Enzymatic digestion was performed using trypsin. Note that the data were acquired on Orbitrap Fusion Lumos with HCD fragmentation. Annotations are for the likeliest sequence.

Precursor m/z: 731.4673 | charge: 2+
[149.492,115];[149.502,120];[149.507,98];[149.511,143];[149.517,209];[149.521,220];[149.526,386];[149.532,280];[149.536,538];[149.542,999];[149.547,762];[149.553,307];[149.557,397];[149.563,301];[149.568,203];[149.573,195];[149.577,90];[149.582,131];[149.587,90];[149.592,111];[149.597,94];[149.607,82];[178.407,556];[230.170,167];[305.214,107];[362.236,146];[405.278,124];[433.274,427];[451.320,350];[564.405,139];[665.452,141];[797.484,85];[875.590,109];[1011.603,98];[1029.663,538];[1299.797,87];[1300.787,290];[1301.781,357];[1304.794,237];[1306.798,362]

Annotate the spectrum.
y7 = 1029.663; b2 = 433.274; y1 = 451.320; b1 = 362.236; y3 = 665.452; y2 = 564.405; a2 = 405.278; y5 = 875.590; tag ion = 305.214; b6 = 797.484

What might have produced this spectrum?
* [TMTpro]-GAPGPLTLK[TMTpro]	0.99